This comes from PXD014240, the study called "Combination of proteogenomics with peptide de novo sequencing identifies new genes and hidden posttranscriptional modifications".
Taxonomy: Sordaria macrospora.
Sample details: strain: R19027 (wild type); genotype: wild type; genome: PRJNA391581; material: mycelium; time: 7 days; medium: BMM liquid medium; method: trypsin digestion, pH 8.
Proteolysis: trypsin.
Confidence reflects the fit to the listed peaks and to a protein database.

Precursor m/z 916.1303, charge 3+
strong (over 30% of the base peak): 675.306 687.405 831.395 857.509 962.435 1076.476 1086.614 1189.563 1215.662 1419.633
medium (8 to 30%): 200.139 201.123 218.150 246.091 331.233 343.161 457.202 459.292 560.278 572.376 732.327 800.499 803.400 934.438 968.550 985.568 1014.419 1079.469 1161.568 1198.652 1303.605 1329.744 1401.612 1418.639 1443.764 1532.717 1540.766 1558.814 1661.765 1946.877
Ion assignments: 200.139: y2-H2O | 201.123: y2-NH3 | 218.150: y2 | 246.091: int MN | 331.233: y3 | 343.161: int IND | 457.202: int NIND | 459.292: y4 | 560.278: b6 | 572.376: y5 | 675.306: b7 | 687.405: y6 | 732.327: b8 | 803.400: a9 | 831.395: b9 | 857.509: y8 | 934.438: a10 | 962.435: b10 | 985.568: y9 | 1076.476: b11 | 1086.614: y10 | 1161.568: a12 | 1189.563: b12 | 1215.662: y11 | 1303.605: b13 | 1401.612: b14-NH3 | 1418.639: b14 | 1443.764: y13 | 1946.877: b19
Top hit: RASSSAN(+0.98)GVMNINDLETQGIDLQIAK
Confidence in the match: very high, 99%
Molecular formula: C113H192N34O43S | Precursor mass error: +3.2 ppm | Intensity explained: 82% | Bond coverage: 19 of 25 | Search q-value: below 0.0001 | Protein: Uncharacterized protein (SMACR_00711, A0A8S8ZSX0) | Location: 32-57 | Protein's organism: Sordaria macrospora | Neutral mass: 2745.369 Da | Residues the ladder does not order: R1-A6, A25-K26